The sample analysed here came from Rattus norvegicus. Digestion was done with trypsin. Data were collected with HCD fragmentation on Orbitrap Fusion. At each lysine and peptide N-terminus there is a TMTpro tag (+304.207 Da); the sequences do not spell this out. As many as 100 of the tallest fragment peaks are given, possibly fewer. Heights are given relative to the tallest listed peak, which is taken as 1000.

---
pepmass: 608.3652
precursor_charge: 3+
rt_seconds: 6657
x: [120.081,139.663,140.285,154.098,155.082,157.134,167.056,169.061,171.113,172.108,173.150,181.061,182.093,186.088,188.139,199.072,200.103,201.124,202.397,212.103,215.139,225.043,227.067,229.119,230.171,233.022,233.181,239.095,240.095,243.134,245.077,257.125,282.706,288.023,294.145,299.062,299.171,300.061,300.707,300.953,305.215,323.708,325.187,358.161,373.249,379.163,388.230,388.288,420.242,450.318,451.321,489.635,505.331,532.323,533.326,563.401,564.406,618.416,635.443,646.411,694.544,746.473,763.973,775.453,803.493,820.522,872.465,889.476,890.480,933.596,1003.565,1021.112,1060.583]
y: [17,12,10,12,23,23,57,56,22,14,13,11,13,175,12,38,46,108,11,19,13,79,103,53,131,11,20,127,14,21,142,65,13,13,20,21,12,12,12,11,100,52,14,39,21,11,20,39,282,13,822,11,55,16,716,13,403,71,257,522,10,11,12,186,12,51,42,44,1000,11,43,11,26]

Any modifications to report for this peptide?
No, there is none to report.

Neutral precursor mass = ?
M = (m/z − 1.00728) × 3 = 1822.074 Da.

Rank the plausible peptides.
- DLLEDLGQALK, near certain

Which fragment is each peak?
451.32 y1 +K; 564.41 y2 +L; 282.71 y2^2; 635.44 y3 +A; 820.52 y5 +GQ; 420.24 b1 +D; 533.33 b2 +L; 646.41 b3 +L; 775.45 b4 +E; 890.48 b5 +D; 1003.57 b6 +L; 1060.58 b7 +G; 746.47 y4-NH3; 803.49 y5-NH3; 872.47 b5-H2O; 505.33 a2; 618.42 a3; 171.11 int(LG); 172.11 int(QA-CO); 186.09 int(GQ); 200.10 int(QA); 201.12 int(DL-CO); 215.14 int(LE-CO); 227.07 int(ED-H2O); 229.12 int(DL); 243.13 int(LE); 245.08 int(ED); 257.13 int(GQA); 299.17 int(LGQ); 358.16 int(LED); 305.22 intact tag

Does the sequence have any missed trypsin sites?
No missed cleavages.

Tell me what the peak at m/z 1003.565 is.
The signal at m/z 1003.565 corresponds to b6, namely the first 6 residues (DLLEDL), charge 1+.

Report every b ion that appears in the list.
b1, b2, b3, b4, b5, b6 and b7.